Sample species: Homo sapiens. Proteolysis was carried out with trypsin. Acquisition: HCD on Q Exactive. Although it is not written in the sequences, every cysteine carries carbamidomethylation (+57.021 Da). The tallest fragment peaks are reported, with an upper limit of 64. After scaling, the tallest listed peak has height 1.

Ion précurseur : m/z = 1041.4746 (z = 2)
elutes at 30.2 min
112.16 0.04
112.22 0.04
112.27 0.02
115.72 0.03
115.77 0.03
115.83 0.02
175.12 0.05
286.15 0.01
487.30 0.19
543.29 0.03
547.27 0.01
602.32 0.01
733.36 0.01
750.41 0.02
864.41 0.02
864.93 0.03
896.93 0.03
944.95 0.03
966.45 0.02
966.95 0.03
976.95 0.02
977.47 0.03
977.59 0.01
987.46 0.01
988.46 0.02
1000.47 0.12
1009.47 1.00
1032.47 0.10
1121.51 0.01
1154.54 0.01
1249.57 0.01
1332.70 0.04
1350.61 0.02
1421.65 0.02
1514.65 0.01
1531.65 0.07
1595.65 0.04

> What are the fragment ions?
- y1+ +R, 175.12
- y4+ +AQL, 487.30
- y5+ +D, 602.32
- y6+ +M, 733.36
- y7+ +M, 864.41
- y9+ +QE, 1121.51
- y10+ +Q, 1249.57
- y11+ +T, 1350.61
- y12+ +A, 1421.65
- y16++, 976.95
- b2+ +ER, 286.15
- b13+, 1595.65
- y16-CH4SO++, 944.95
- b10-CH4SO+, 1154.54
- b13-CH4SO+, 1531.65
- parent-CH4SO++, 1009.47
- parent-H2O++, 1032.47

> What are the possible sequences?
EREM(ox)VATQQEMMDAQLR (0.99)